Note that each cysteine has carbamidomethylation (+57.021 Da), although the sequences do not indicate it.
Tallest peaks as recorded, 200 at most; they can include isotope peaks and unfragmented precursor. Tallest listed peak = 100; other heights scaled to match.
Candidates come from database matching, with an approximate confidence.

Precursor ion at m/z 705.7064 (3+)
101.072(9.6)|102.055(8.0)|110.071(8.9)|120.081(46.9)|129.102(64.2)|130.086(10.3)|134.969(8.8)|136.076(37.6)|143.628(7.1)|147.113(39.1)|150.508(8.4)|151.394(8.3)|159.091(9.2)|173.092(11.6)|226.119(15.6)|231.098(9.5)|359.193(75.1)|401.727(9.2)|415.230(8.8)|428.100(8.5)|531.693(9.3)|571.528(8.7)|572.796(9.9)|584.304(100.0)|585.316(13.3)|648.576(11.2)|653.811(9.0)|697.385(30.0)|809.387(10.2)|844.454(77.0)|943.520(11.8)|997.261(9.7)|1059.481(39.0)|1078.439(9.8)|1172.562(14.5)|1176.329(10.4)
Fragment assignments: y(1) 147.113; y(3) 359.193; y(5) 584.304; y(6) 697.385; y(7) 844.454; y(8) 943.520; b(4) 415.230; b(10) 1059.481; b(11) 1172.562; y(1)-H2O 129.102; y(1)-NH3 130.086; int. PQ 226.119; int. TE 231.098; immonium Q 101.072; immonium E 102.055; immonium F 120.081
Possible sequences:
1. SKAQGLTEEDIVFLPQPDK | 90%
Modifications: none; Calculated monoisotopic mass: 2114.0895 Da; Precursor mass error: +3.7 ppm; Matched intensity: 72%; Backbone bonds with an ion: 8 of 18; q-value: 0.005; Organism: Mus musculus; Measured neutral mass: 2114.097 Da; Peptide ends: one end was not made by the enzyme; Residues the ladder does not order: S1-Q4, G5-D10, P15-Q16, P17-D18

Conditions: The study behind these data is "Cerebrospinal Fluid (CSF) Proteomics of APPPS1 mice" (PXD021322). The sample analysed here came from Mus musculus. Experimental condition: material: cerebrospinal fluid; time: adult. enzyme=trypsin. Tandem mass spectra were obtained on Q Exactive by means of HCD fragmentation.